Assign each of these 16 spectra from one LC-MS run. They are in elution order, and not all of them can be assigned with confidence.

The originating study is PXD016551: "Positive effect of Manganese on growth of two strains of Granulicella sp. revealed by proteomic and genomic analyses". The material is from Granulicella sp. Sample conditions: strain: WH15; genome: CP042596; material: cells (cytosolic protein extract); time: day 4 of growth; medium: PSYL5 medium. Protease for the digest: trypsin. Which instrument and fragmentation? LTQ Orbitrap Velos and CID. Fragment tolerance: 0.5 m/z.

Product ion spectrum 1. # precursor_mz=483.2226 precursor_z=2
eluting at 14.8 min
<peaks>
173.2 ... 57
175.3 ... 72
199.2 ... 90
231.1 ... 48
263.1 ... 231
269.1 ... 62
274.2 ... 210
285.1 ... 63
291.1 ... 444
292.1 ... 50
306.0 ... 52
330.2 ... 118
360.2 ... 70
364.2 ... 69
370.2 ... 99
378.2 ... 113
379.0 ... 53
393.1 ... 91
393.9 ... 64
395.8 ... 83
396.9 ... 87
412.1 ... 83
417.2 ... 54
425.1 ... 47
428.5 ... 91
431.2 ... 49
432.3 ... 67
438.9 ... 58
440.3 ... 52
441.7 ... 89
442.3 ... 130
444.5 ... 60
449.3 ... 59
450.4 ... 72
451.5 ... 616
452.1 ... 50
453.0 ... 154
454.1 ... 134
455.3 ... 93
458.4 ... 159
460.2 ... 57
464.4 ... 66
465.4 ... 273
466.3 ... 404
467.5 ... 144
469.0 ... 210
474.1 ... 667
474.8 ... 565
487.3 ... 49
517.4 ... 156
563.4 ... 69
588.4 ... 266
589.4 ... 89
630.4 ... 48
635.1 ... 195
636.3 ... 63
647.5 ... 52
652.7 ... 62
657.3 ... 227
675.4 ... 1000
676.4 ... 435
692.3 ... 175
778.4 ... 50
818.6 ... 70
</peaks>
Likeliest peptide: M[Oxidation]E[Methyl]SANEVR (0.90)
Precursor error: +2.3 ppm; Order not shown by the fragments: M1-E2, V7-R8
Peak assignments: a2 263.1, y2 274.2, b2 291.1, b3-H2O 360.2, b3 378.2, b4-H2O 431.2, b4 449.3, prec-H2O^2 474.1, y4 517.4, b5 563.4, y5 588.4, y5 M+1 589.4, y6-H2O 657.3, y6 675.4, y6 M+1 676.4, b6 692.3

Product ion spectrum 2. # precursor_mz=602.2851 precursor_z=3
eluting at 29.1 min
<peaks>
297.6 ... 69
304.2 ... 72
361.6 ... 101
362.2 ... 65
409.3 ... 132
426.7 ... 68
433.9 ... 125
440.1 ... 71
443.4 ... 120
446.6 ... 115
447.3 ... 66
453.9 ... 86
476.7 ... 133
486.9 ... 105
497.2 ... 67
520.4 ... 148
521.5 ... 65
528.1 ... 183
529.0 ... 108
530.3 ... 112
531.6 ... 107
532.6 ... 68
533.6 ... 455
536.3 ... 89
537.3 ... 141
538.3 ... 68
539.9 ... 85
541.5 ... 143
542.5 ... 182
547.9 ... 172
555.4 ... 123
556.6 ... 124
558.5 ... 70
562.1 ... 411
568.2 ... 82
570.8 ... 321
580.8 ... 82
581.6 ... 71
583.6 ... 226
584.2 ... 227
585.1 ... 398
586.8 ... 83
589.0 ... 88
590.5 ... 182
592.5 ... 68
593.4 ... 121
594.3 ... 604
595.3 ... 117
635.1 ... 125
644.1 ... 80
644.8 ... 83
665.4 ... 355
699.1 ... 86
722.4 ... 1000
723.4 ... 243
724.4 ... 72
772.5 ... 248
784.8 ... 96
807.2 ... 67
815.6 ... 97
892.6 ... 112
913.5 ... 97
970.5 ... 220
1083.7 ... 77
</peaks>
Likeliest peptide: FN[Deamidated]AGHGQTVGIGAGQM[Oxidation]SR (0.75); alternatively FNAGHGQ[Deamidated]TVGIGAGQM[Oxidation]SR (0.20)
From protein: Bifunctional purine biosynthesis protein PurH (purH, A0A7W8E3X3)
Peak assignments for the first candidate: y5^2 297.6, y3 409.3, y9^2 446.6, b5 528.1, y4 537.3, y4 M+1 538.3, b11^2 542.5, b12-H2O^2 562.1, b6-NH3 568.2, b12^2 570.8, b6 585.1, y5 594.3, y5 M+1 595.3, b14^2 635.1, y6 665.4, b15^2 or y14-H2O^2 699.1, y7 722.4, y7 M+1 723.4, y9 892.6, b9 913.5, b10 970.5, b11 1083.7

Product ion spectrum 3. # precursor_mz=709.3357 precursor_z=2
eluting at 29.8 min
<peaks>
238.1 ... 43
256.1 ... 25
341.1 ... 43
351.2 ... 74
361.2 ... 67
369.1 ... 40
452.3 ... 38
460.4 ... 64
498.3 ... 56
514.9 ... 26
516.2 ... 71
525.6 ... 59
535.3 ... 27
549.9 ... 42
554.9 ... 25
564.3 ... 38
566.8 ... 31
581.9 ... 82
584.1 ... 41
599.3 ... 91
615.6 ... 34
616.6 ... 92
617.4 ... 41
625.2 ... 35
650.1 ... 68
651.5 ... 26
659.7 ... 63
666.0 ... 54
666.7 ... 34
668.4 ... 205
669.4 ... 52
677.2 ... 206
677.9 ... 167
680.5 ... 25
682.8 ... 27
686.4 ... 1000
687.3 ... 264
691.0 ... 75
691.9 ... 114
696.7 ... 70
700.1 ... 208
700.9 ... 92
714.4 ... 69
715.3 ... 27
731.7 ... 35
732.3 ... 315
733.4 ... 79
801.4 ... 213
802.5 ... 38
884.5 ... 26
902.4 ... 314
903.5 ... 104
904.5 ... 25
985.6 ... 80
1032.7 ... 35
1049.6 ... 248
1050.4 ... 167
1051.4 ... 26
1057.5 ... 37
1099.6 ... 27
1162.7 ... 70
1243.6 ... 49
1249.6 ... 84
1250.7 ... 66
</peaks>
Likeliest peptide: PASIM[Oxidation]TDPEVADR (0.99)
Precursor error: +1.0 ppm; Order not shown by the fragments: P1-A2, P8-E9, A11-D12
Peak assignments: b3-H2O 238.1, b3 256.1, b4-H2O 351.2, y3 361.2, b4 369.1, y4 460.4, b5-H2O 498.3, y10^2 581.9, b6-H2O 599.3, y6-H2O 668.4, y6 686.4, y6 M+1 687.3, prec-H2O^2 700.1, b7-H2O 714.4, b7-H2O M+1 715.3, b7 732.3, b7 M+1 733.4, y7 801.4, y7 M+1 802.5, y8-H2O 884.5, y8 902.4, y8 M+1 903.5, y9 1049.6, y9 M+1 1050.4, b10 1057.5, y10 1162.7, b12 1243.6, y11 1249.6, y11 M+1 1250.7

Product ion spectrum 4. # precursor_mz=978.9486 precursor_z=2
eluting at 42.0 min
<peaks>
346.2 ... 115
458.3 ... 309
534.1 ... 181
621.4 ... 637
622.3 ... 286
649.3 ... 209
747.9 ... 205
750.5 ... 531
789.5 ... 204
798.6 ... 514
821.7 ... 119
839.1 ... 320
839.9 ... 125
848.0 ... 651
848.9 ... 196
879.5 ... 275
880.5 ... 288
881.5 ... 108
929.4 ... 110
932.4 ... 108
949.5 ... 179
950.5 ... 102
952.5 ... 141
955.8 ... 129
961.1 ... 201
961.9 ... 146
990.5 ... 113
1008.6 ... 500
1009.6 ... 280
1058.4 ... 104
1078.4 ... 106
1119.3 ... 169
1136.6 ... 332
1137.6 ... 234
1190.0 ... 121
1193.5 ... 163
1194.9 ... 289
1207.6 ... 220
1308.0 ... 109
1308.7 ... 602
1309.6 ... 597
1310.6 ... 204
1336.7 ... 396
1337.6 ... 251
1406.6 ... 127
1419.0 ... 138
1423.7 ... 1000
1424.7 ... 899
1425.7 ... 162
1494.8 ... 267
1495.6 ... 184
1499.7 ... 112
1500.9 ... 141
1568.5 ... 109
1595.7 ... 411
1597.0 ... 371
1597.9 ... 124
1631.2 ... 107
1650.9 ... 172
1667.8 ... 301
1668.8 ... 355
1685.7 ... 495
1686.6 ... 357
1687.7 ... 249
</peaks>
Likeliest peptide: VYVTADN[Deamidated]GQEEEYSVPR (0.95)
Precursor error: +4.0 ppm; Order not shown by the fragments: N7-G8, S14-V15, P16-R17
Peak assignments: y4 458.3, y5 621.4, y5 M+1 622.3, y13^2 747.9, y6 750.5, y14^2 798.6, y15^2 848.0, y7 879.5, y16^2 929.4, b9-NH3 932.4, b9 949.5, b9 M+1 950.5, y8 1008.6, y8 M+1 1009.6, b10 1078.4, y9 1136.6, y9 M+1 1137.6, b11 1207.6, y11 1308.7, y11 M+1 1309.6, b12 1336.7, b12 M+1 1337.6, y12-NH3 1406.6, y12 1423.7, y12 M+1 1424.7, y13 1494.8, b13 1499.7, y14 1595.7, b15-H2O 1667.8, b15-NH3 1668.8, b15 1685.7, b15 M+1 1686.6

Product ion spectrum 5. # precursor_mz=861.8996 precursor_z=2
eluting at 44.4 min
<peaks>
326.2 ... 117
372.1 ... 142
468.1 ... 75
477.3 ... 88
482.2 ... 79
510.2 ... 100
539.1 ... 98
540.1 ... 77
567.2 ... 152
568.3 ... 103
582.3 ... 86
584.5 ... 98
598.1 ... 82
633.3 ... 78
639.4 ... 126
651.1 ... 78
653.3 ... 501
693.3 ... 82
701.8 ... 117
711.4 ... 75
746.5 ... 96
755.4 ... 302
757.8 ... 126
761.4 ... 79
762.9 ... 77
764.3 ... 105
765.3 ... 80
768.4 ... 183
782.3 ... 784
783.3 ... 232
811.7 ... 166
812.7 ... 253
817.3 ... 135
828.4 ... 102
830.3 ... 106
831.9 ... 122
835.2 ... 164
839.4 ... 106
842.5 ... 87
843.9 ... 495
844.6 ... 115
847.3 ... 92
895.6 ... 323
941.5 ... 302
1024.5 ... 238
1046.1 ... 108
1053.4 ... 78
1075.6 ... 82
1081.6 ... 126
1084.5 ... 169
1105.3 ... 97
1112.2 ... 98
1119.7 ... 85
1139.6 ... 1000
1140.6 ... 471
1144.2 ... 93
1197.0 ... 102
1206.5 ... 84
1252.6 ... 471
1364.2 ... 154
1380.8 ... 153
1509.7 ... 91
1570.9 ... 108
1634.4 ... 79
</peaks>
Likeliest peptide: VNEQIDEIE[Methyl]EM[Oxidation]TSR (0.65); alternatively VNEQIDEIEE[Methyl]M[Oxidation]TSR (0.25)
Peak assignments for the first candidate: b3-NH3 326.2, y4 510.2, b5 584.5, y5 639.4, y12-H2O^2 746.5, y12^2 755.4, y6-H2O 764.3, y6 782.3, y6 M+1 783.3, y13^2 812.7, b7 828.4, y7 895.6, b8 941.5, y8 1024.5, b9 1084.5, y9 1139.6, y9 M+1 1140.6, y10 1252.6, y11 1380.8, y12 1509.7

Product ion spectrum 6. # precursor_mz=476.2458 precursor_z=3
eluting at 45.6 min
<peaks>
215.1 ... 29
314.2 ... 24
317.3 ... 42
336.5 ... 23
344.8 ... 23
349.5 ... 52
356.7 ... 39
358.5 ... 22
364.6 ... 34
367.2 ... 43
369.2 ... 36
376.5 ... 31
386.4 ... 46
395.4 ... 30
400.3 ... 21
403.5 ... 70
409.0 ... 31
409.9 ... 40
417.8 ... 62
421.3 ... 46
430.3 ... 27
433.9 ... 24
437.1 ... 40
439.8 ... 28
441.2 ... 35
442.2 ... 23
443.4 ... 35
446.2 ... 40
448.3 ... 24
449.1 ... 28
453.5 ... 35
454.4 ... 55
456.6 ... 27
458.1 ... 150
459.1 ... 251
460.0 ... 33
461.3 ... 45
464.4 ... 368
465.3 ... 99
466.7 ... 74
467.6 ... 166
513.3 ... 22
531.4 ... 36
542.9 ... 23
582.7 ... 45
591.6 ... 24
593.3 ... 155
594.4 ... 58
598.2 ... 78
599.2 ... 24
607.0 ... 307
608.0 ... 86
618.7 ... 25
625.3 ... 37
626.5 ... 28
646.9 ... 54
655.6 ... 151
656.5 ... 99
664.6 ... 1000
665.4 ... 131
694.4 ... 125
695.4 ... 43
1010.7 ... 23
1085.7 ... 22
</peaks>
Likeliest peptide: no peptide assigned

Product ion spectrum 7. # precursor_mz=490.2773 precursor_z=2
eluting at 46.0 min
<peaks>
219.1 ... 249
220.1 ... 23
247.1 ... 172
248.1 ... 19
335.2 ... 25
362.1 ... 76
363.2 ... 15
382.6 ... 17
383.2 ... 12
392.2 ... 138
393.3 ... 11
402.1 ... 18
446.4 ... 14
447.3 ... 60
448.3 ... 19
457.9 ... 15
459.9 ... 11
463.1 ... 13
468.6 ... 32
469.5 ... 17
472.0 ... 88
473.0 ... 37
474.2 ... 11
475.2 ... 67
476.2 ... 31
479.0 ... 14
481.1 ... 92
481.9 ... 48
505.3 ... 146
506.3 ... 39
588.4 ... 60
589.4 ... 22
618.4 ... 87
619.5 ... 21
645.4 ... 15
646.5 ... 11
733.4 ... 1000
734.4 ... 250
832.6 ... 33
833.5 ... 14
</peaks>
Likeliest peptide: unassigned

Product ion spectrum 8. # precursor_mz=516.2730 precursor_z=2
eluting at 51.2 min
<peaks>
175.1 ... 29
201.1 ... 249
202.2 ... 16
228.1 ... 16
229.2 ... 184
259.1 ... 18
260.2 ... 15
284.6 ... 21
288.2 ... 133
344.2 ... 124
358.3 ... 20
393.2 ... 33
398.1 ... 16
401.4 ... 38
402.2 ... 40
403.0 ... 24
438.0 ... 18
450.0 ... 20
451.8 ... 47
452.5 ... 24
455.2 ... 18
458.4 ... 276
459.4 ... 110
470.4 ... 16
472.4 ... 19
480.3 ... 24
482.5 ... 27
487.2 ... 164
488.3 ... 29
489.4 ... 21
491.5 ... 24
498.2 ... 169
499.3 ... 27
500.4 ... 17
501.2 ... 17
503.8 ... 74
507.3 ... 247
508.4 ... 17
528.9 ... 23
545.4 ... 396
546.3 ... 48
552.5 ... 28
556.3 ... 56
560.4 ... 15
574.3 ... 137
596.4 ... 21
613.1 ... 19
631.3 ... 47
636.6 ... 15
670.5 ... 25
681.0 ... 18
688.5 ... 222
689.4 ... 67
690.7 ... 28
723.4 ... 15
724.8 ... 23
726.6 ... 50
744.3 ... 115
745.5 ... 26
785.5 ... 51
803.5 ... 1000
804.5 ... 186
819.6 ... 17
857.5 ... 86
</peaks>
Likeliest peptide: DLDE[Methyl]SGIIR (0.90)
Precursor error: +1.9 ppm; Order not shown by the fragments: D1-L2
Peak assignments: y1 175.1, a2 201.1, b2 229.2, y2 288.2, b3 344.2, y3 401.4, y4 458.4, y4 M+1 459.4, b4 487.2, b4 M+1 488.3, prec-H2O^2 507.3, y5 545.4, b5-H2O 556.3, b5 574.3, b6 631.3, y6-H2O 670.5, y6 688.5, y6 M+1 689.4, b7 744.3, b7 M+1 745.5, y7-H2O 785.5, y7 803.5, y7 M+1 804.5, b8 857.5

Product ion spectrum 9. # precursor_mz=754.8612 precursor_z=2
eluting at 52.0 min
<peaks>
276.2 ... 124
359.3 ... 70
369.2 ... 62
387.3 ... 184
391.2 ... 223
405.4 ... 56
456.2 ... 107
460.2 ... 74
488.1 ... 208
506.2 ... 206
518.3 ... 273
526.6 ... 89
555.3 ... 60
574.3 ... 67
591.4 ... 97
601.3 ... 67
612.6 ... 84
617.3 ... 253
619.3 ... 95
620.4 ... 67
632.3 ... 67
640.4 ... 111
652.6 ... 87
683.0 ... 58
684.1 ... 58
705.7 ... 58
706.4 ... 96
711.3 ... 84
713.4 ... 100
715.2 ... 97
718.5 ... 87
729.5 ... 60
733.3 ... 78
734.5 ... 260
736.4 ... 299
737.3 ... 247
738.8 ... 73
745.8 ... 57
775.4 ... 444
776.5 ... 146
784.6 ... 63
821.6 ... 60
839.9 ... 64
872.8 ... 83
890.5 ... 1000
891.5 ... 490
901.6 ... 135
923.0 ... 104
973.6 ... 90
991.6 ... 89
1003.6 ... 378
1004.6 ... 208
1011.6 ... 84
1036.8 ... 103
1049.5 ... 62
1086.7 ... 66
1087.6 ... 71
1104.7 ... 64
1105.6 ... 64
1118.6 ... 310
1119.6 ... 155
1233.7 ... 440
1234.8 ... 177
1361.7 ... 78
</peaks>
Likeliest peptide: not identified

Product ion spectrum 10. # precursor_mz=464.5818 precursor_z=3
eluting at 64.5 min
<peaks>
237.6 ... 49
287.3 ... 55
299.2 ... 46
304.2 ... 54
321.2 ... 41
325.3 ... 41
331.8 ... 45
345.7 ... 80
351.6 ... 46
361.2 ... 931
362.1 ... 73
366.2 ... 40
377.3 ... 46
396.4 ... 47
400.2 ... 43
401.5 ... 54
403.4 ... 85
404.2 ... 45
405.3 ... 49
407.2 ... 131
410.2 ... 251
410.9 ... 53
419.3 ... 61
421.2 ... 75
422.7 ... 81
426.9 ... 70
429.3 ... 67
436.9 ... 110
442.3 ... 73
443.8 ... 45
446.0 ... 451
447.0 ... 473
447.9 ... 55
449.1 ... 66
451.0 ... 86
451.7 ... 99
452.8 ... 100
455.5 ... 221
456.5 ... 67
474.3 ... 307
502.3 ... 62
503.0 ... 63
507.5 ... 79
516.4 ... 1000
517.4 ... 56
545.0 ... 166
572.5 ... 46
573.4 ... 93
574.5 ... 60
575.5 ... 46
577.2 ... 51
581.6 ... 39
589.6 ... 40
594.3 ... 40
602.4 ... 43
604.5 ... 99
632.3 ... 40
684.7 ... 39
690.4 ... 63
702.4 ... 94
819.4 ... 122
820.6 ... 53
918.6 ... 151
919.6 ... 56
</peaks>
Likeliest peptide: NPHDILEVLGD[Methyl]R (0.80); alternatively NPHDILEVLGDR[Methyl] (0.10)
From protein: DNA-directed RNA polymerase subunit beta' (rpoC, A0A4Q0T5L3)
Peak assignments for the first candidate: y2 304.2, b6^2 345.7, y3 361.2, y3 M+1 362.1, b7^2 410.2, b8-H2O^2 451.0, y4 474.3, b9^2 516.4, b10^2 545.0, y5 573.4, b5 577.2, b6 690.4, y6 702.4, b7 819.4, b7 M+1 820.6, b8 918.6, b8 M+1 919.6

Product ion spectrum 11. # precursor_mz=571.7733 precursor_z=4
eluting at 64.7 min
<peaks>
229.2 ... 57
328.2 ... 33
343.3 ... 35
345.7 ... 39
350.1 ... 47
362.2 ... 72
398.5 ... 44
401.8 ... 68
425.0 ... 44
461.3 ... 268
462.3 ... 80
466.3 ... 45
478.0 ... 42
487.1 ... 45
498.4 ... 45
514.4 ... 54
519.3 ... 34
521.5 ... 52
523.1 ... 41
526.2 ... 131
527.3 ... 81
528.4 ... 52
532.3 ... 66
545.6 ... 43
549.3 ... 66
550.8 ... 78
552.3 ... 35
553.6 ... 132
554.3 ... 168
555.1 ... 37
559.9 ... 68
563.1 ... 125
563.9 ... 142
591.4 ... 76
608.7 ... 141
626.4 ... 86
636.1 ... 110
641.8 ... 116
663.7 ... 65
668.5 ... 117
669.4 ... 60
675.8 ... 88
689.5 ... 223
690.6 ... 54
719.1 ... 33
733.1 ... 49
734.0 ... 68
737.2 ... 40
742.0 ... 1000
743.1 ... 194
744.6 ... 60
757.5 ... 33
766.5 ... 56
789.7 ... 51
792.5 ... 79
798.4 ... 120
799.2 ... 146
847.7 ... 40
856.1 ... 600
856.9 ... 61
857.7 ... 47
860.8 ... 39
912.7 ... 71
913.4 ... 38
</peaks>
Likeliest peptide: QDHN[Deamidated]GFTHQDPGFLDIVTNK (0.60); alternatively QDHNGFTHQ[Deamidated]DPGFLDIVTNK (0.15); alternatively Q[Deamidated]DHNGFTHQDPGFLDIVTNK (0.05)
From protein: Probable phosphoketolase (GRAN_3312, A0A4Q0SYZ3)
Peak assignments for the first candidate: y3 362.2, y4 461.3, y4 M+1 462.3, b16^3 608.7, b17^3 641.8, b12^2 668.5, y6 689.5, y6 M+1 690.6, b13^2 742.0, b14^2 798.4, b15^2 856.1

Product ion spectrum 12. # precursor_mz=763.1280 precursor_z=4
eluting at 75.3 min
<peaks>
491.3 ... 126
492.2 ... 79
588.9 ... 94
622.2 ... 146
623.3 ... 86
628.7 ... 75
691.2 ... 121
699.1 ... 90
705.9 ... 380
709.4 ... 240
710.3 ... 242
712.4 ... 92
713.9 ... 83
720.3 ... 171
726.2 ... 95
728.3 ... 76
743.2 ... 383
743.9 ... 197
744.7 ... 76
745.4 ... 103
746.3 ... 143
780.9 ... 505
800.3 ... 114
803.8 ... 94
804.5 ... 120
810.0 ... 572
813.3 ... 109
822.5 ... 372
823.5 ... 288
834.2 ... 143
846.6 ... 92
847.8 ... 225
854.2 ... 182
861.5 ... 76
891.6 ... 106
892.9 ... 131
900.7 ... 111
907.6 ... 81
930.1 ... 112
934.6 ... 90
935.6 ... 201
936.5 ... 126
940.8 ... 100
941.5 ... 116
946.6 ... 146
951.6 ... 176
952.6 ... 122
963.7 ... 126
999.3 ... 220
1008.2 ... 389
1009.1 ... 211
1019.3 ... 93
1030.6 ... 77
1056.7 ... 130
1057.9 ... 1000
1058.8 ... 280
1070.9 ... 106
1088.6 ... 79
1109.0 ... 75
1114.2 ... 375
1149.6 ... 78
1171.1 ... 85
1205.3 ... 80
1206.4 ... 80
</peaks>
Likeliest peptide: VLYDAEISQIHQSVTDTN[Deamidated]VILSMDNSR (0.35); alternatively VLYDAEISQIHQ[Deamidated]SVTDTNVILSMDNSR (0.20); alternatively VLYDAEISQIHQSVTDTNVILSMDN[Deamidated]SR (0.15); alternatively VLYDAEISQ[Deamidated]IHQSVTDTNVILSMDNSR (0.10)
From protein: Keratin, type II cytoskeletal 2 epidermal (KRT2, P35908)
Peak assignments for the first candidate: y4 or b4 491.3, y5 622.2, y6 709.4, b13^2 743.2, b7 804.5, y7 822.5, b16^2 900.7, y8 935.6, y8 M+1 936.5, b19^2 1057.9, y10 1149.6, b21^2 or y21-H2O^2 1171.1

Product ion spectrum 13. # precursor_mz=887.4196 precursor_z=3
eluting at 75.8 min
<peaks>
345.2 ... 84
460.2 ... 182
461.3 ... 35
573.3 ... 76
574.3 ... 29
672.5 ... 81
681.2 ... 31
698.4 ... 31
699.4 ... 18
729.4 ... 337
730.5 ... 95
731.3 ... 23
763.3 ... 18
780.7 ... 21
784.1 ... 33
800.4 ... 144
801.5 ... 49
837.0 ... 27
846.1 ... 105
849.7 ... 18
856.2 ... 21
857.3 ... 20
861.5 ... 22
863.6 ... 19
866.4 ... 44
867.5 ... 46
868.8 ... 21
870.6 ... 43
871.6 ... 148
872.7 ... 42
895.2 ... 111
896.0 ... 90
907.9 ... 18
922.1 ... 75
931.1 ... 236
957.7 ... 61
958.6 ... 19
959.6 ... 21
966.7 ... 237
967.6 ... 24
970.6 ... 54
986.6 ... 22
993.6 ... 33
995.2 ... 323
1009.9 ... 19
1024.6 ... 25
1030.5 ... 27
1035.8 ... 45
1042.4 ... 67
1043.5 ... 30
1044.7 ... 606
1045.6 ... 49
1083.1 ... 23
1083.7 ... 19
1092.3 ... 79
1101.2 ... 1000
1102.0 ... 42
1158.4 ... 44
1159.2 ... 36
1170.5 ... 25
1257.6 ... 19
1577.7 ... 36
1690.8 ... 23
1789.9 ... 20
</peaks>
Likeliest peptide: EAN[Deamidated]YGYNAGTGAYEDLVAAGVIDPTK (0.45); alternatively EANYGYN[Deamidated]AGTGAYEDLVAAGVIDPTK (0.35)
Peak assignments for the first candidate: y3 345.2, y4 460.2, y4 M+1 461.3, y5 573.3, y5 M+1 574.3, y6 672.5, y7 729.4, y7 M+1 730.5, y8 800.4, y8 M+1 801.5, b16-H2O^2 837.0, b16^2 846.1, b8-H2O 866.4, y9 871.6, y9 M+1 872.7, b17^2 895.2, b18-H2O^2 922.1, b18^2 931.1, b19^2 966.7, y10 970.6, b20^2 995.2, b10 1042.4, b10 M+1 1043.5, b21^2 1044.7, y11 1083.7, b22^2 1101.2, b23^2 1158.4, b12 1170.5, b15 1577.7, b16 1690.8, b17 1789.9

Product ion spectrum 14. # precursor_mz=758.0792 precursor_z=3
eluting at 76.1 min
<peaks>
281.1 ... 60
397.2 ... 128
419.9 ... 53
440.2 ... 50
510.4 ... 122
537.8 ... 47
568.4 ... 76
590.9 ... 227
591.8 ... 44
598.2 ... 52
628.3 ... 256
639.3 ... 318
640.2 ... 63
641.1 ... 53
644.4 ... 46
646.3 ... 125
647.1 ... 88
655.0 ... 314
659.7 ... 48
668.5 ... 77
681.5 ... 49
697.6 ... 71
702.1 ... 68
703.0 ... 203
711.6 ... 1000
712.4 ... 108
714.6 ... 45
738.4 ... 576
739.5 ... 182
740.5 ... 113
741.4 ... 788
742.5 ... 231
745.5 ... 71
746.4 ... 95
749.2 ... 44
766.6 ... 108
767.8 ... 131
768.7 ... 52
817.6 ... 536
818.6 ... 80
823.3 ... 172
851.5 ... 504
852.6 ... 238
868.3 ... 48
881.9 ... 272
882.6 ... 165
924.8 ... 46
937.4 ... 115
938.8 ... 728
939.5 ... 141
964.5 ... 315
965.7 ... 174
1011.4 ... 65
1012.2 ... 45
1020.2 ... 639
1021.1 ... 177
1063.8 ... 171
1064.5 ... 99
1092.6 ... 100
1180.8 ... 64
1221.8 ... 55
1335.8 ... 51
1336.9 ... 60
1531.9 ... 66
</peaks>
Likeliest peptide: RED[Methyl]VNLPVNEQLIVELYSK (0.35); alternatively RE[Methyl]DVNLPVNEQLIVELYSK (0.35); alternatively R[Methyl]EDVNLPVNEQLIVELYSK (0.15)
From protein: Small ribosomal subunit protein uS4 (rpsD, A0A4Q0SXN0)
Peak assignments for the first candidate: y3 397.2, b7^2 419.9, y4 510.4, y9-H2O^2 537.8, b10^2 590.9, b5 628.3, y5 639.3, y5 M+1 640.2, b11-NH3^2 or b11-H2O^2 646.3, b11^2 655.0, y11^2 668.5, b12^2 711.6, y6 738.4, y6 M+1 739.5, b6 741.4, b6 M+1 742.5, y13^2 766.6, b13^2 767.8, b14^2 817.6, y14^2 823.3, y7 851.5, y7 M+1 852.6, b15^2 881.9, b8 937.4, b16^2 938.8, y8 964.5, y8 M+1 965.7, b17^2 1020.2, b18^2 1063.8, y9 1092.6, b10 1180.8, y10 1221.8, y11 1335.8, y13 1531.9

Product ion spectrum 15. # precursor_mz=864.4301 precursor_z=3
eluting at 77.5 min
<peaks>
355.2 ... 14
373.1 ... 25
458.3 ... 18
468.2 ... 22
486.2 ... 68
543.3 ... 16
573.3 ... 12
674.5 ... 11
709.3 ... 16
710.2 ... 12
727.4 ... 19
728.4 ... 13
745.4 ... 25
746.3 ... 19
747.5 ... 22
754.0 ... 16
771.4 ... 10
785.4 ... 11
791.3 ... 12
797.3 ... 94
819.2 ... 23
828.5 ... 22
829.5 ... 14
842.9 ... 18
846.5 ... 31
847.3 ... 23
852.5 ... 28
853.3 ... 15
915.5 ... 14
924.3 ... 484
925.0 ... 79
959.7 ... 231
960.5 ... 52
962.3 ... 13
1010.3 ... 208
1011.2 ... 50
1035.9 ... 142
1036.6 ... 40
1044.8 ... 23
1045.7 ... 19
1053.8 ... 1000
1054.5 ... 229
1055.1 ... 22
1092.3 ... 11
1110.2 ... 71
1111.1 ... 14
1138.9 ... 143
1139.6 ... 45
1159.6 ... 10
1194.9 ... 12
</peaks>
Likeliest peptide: no peptide assigned

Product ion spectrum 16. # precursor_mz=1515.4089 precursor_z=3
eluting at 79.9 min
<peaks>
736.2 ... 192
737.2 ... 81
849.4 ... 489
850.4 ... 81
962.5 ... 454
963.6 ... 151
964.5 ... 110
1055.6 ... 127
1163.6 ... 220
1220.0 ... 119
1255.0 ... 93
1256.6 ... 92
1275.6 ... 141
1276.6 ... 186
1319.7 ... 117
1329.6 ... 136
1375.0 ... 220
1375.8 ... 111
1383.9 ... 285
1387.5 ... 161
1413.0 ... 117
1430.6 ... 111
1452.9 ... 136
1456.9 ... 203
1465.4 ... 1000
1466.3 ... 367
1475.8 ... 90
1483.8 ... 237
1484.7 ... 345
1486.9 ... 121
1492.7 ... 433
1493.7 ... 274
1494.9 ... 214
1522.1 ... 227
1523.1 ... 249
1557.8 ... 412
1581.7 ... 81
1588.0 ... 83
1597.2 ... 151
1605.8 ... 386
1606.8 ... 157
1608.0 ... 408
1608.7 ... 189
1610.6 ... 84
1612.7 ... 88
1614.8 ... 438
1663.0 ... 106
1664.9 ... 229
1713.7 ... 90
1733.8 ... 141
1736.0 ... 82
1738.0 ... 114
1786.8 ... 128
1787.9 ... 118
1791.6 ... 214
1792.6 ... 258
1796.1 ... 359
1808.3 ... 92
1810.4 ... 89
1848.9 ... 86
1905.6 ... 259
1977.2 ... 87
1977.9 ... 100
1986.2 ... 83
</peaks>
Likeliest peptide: LDNLQQEIDFLTALYQAELSQ[Deamidated]M[Oxidation]QTQISETNVILSMDNNR (0.50); alternatively LDNLQQEIDFLTALYQAELSQM[Oxidation]QTQISETNVILSMDNNR isolated at M+1 (0.20); alternatively LDNLQQEIDFLTALYQAELSQM[Oxidation]Q[Deamidated]TQISETNVILSMDNNR (0.15); alternatively LDNLQQEIDFLTALYQ[Deamidated]AELSQM[Oxidation]QTQISETNVILSMDNNR (0.05)
From protein: Keratin, type II cytoskeletal 1 (KRT1, P04264)
Peak assignments for the first candidate: y6 736.2, y6 M+1 737.2, y7 849.4, y7 M+1 850.4, y8 962.5, y8 M+1 963.6, y18^2 1055.6, y20^2 1163.6, y21^2 1220.0, y22-H2O^2 1275.6, y11 1276.6, b11 1329.6, b12 1430.6, y25^2 1465.4, b13-H2O 1483.8, b13-NH3 1484.7, y13 1492.7, y13 M+1 1493.7, y26^2 1522.1, y27^2 1557.8, y14 1605.8, y14 M+1 1606.8, y28^2 1608.0, b14 1614.8, y29^2 1664.9, y15 1733.8, y31-H2O^2 1786.8, y31^2 1796.1, b32^2 1848.9